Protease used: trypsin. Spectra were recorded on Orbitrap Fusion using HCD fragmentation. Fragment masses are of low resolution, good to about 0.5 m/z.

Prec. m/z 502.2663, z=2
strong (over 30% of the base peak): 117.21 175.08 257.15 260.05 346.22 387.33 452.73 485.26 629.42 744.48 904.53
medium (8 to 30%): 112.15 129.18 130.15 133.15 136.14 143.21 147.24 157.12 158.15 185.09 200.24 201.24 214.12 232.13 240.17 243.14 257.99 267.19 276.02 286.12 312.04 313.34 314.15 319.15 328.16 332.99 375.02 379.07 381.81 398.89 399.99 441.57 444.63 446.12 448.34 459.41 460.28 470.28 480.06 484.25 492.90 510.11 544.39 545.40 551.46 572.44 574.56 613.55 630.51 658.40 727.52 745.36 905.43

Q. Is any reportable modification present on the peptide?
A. Yes: carbamidomethylation on C2.

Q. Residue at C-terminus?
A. Lysine, K.

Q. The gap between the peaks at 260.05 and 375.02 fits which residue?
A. The residue mass of aspartate (D) is 115.03, which matches the gap of 114.97.

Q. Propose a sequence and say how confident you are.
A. VC[+57.0215]DGLLAQK, 99%

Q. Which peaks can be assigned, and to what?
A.
y1	147.24
a2	232.13
y2-18	257.15
b2	260.05
y3-18	328.16
y3	346.22
b3	375.02
y8^2	452.73
y4	459.41
y5	572.44
y6	629.42
y6 13C	630.51
b6	658.40
y7	744.48
y7 13C	745.36
y8	904.53
y8 13C	905.43

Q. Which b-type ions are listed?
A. b2, b3 and b6.

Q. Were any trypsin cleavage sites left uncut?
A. No missed sites.